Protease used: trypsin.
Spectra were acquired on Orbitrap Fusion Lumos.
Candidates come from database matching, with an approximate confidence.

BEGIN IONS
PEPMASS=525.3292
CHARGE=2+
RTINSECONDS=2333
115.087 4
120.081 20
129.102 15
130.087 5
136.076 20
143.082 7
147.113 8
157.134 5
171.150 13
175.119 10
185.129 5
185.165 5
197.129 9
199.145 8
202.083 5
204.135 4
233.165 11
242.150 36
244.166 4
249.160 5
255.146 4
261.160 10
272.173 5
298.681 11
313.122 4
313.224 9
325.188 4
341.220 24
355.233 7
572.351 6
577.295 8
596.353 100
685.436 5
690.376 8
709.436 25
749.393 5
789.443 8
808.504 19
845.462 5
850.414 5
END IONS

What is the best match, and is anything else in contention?
AAVVIPAGVPR
Probability correct: 0.99

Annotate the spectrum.
a2 = 115.09 | b2 = 143.08 | int(VV-28) = 171.15 | y1 = 175.12 | int(VP) = 197.13 | int(VV) = 199.15 | b3 = 242.15 | y2-17 = 255.15 | y2 = 272.17 | y6^2 = 298.68 | a4 = 313.22 | int(PAGV) = 325.19 | b4 = 341.22 | y6 = 596.35 | y7 = 709.44 | y8 = 808.50